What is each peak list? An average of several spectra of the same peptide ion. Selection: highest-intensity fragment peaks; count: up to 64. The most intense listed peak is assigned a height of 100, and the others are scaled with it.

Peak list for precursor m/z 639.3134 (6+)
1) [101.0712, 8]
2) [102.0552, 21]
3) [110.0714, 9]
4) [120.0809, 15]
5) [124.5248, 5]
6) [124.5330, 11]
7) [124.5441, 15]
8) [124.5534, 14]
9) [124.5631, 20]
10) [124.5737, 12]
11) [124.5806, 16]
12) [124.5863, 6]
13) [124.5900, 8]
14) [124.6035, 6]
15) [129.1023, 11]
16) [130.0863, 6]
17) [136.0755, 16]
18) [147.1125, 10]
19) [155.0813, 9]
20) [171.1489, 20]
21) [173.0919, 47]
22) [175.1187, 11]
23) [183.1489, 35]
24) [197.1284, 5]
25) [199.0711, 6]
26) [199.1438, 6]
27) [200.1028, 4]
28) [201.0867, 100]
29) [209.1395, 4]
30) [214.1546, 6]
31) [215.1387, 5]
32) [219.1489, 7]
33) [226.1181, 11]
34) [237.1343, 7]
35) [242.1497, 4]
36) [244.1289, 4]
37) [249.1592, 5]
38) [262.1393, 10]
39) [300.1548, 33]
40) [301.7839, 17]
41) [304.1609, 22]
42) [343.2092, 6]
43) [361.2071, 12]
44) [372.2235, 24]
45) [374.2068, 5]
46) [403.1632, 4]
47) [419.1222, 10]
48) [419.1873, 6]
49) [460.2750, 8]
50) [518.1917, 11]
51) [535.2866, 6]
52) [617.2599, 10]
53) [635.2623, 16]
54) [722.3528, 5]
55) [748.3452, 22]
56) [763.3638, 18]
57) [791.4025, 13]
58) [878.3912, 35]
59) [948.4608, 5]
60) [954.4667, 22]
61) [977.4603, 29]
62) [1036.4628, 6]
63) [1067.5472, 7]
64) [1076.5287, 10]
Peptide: LISMMDGDISVDSEPGMGSQFTVRIPLYGAQYPQK
Match confidence: low
Identified fragments:
  372.22 y(3)+
  954.47 y(8)+
  102.06 imm(E)
  136.08 imm(Y)
  120.08 imm(F)
  791.40 y(7)+
  129.10 y(1)-H2O+
  147.11 y(1)+
  101.07 imm(Q)
  1067.55 y(9)+
  130.09 y(1)-NH3+
  535.29 y(4)+

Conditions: This one is from Escherichia coli. Frag. method: HCD.